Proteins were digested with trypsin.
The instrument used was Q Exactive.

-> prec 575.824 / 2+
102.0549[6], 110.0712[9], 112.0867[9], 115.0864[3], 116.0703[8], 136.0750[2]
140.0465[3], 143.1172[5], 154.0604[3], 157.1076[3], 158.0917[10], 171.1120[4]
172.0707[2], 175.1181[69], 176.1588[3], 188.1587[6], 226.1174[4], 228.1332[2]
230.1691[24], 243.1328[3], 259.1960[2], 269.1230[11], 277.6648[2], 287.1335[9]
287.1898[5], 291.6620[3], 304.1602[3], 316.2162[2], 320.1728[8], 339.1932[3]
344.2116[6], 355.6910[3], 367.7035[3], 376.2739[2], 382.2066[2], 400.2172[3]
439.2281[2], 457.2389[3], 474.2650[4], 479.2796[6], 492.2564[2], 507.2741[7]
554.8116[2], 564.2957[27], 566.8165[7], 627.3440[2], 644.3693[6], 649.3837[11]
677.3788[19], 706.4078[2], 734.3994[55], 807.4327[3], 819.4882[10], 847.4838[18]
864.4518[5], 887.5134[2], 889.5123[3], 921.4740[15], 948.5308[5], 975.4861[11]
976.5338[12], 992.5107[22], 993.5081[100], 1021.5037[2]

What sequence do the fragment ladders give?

The precursor is at m/z 575.824, its charge is 2+, and its neutral mass is 1149.633 Da.

y-ion series, C-terminus onward, starting at 19.018 (water plus a proton):
y1 175.1181: +156.1003 = R
y2 304.1602: +129.0421 = E
y4 474.2650: +170.1048 = tentatively A + V, or G + L/I, order unknown
y6 644.3693: +170.1043 = tentatively A + V, or G + L/I, order unknown
y7 807.4327: +163.0634 = Y
y8 864.4518: +57.0191 = G
MH+ - last y ion: 286.19 = G with the terminal +229.16

b ions: N-terminus first, starting mass one proton (1.007):
b1 287.1898: +286.1825 = G with the terminal +229.16
b2 344.2116: +57.0218 = G
b3 507.2741: +163.0625 = Y
b4 564.2957: +57.0216 = G
b5 677.3788: +113.0831 = L/I
b6 734.3994: +57.0206 = G
b7 847.4838: +113.0844 = L/I
b8 976.5338: +129.0500 = E
Taking water and the last b ion from MH+ leaves 156.10 = R

(tmt)-GGYGLGLER is the matched peptide, and its calculated mass is 1149.635 Da. Caveat: nothing in these steps tells L from I.

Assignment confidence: 0.99
Annotated peaks:
102.0549  imm. E
112.0867  imm. R-NH3
136.0750  imm. Y
143.1172  internal-GL-CO
157.1076  y1-H2O+
158.0917  y1-NH3+
171.1120  internal-GL
175.1181  y1+
228.1332  internal-GLG
230.1691  tag ion
243.1328  internal-LE
259.1960  a1+
287.1335  y2-NH3+
287.1898  b1+
304.1602  y2+
316.2162  a2+
344.2116  b2+
400.2172  y3-NH3+
457.2389  y4-NH3+
474.2650  y4+
479.2796  a3+
507.2741  b3+
564.2957  b4+
566.8165  parent-H2O++
627.3440  y6-NH3+
644.3693  y6+
649.3837  a5+
677.3788  b5+
706.4078  a6+
734.3994  b6+
807.4327  y7+
819.4882  a7+
847.4838  b7+
864.4518  y8+
948.5308  a8+
976.5338  b8+